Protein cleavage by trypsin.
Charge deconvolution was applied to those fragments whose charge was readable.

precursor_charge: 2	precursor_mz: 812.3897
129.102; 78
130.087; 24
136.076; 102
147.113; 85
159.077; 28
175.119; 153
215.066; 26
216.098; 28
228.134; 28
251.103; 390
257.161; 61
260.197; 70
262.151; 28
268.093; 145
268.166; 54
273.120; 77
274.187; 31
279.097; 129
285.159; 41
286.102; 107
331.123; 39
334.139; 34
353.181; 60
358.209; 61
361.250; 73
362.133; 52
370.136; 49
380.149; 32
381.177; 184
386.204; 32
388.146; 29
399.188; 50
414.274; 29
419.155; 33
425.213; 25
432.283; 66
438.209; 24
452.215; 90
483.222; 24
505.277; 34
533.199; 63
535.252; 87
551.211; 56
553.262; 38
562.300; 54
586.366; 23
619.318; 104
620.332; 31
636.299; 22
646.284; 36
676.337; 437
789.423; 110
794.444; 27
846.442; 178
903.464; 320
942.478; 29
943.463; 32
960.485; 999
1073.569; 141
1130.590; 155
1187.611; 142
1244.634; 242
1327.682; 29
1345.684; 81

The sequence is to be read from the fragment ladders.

The precursor m/z of 812.3897 at charge 2+ translates to a neutral mass of 1622.765 Da.

y ions in order from the C-terminus, measured from water plus a proton (19.018):
y1 175.119: +156.101 = R
y2 274.187: +99.068 = V
y 505.277: +231.090 = a gap (residues unknown)
y 562.300: +57.023 = G
y 619.318: +57.018 = G
y 676.337: +57.019 = G
y 789.423: +113.086 = L/I
y 846.442: +57.019 = G
y 903.464: +57.022 = G
y 960.485: +57.021 = G
y 1073.569: +113.084 = L/I
y 1130.590: +57.021 = G
y 1187.611: +57.021 = G
y 1244.634: +57.023 = G
y 1345.684: +101.050 = T
Beyond the last y ion, up to the whole peptide (MH+): 278.09 = a gap that may be D + Y, or M + M(+15.99) (this step gives no order)

b ions: N-terminus first, starting mass one proton (1.007):
b2 279.097: +278.090 = a gap that may be D + Y, or F + M, or M + M(+15.99) (this step gives no order)
b3 380.149: +101.052 = T
b 551.211: +171.062 = a gap that may be G + N (this step gives no order)

So far the sequence reads <278.090>TGGGLGGGLGGG<231.090>VR, with masses in place of the unread parts. Mass does not tell L from I, so L stands for either.

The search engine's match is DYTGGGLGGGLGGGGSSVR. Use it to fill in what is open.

278.090 Da is DY, whose residues add up to 278.090.
231.090 Da is GSS, whose residues add up to 231.086.
Whole peptide: calculated 1622.765 Da, measured 1622.765.

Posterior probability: 99%
Peak labels: y1 (175.12), y2 (274.19), y5 (505.28), y6 (562.30), y7 (619.32), y8 (676.34), y9 (789.42), y10 (846.44), y11 (903.46), y12 (960.49), y13 (1073.57), y14 (1130.59), y15 (1187.61), y16 (1244.63), y17 (1345.68), b2 (279.10), b3 (380.15), b6 (551.21), y2-NH3 (257.16), y12-H2O (942.48), y12-NH3 (943.46), y17-H2O (1327.68), b3-H2O (362.13), b4-H2O (419.16), b6-H2O (533.20), b7-H2O (646.28), a2 (251.10), internal-TG (159.08), internal-TGG (216.10), internal-GGL (228.13), internal-TGGG (273.12), Y immonium (136.08)